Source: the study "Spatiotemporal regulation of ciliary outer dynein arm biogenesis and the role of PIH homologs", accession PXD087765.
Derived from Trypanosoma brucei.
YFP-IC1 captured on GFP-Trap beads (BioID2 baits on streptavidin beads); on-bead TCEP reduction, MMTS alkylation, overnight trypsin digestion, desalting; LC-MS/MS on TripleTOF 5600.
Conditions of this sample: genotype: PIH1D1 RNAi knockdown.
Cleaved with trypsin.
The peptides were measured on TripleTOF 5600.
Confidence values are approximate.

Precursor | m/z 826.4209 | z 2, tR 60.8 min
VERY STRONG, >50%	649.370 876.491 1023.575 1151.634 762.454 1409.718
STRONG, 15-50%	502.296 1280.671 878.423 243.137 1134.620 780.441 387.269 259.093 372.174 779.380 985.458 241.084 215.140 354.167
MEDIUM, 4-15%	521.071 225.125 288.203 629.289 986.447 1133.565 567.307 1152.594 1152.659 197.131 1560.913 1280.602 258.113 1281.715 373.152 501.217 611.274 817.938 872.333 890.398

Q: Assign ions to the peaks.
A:
215.140	a2
225.125	b2-H2O
241.084	int EE-H2O
243.137	b2
258.113	int EQ
259.093	int EE
288.203	y2
354.167	b3-H2O
372.174	b3
387.269	y3
501.217	b4
502.296	y4
567.307	y9-H2O^2
611.274	b5-H2O
629.289	b5
649.370	y5
762.454	y6
817.938	precursor-NH3^2
876.491	y7
890.398	b7
985.458	b8-H2O
986.447	b8-NH3
1023.575	y8
1133.565	y9-H2O
1134.620	y9-NH3
1151.634	y9
1280.671	y10
1409.718	y11

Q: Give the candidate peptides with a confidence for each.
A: EIEEQFNIFDVLR 99%

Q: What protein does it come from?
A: Uncharacterized protein (Tb10.26.0340, Q389I4), residues 132 to 144.

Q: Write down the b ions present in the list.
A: b2, b3, b4, b5 and b7.